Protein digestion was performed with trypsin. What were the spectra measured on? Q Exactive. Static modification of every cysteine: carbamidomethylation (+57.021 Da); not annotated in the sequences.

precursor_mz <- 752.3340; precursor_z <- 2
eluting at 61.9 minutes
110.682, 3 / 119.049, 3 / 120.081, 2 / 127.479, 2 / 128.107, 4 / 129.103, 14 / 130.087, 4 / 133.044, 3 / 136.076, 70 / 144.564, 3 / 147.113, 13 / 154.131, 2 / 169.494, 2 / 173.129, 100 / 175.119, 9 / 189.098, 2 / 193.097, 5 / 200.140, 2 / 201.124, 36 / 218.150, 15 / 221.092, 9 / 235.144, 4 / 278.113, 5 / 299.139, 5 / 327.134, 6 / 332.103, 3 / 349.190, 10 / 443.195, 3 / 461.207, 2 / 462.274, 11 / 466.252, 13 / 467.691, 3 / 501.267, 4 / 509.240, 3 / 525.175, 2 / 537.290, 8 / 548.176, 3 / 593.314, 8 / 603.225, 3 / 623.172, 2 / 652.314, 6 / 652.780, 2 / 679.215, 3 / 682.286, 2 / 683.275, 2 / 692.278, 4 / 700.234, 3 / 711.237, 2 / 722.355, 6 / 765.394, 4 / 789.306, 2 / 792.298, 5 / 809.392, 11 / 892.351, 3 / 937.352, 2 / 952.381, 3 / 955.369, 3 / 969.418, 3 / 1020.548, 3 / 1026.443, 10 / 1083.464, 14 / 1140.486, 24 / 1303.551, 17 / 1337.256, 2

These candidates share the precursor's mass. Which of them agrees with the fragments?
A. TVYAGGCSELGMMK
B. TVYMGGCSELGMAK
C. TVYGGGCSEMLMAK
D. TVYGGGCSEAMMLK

TVYGGGCSEMLMAK, choice C.

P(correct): 99%
Fragment matches: 173.129: a2, 136.076: Imm-Y, 201.124: b2, 1140.486: y11, 1303.551: y12, 218.150: y2, 1083.464: y10, 129.103: y1-H2O, 147.113: y1, 809.392: y7, 462.274: y4, 1026.443: y9, 349.190: y3, 221.092: internal YG, 593.314: y5, 722.355: y6, 193.097: internal YG-CO, 278.113: internal YGG, 130.087: y1-NH3, 969.418: y8, 332.103: internal GGGC, 133.044: Imm-C(cam), 461.207: internal SEML, 200.140: y2-H2O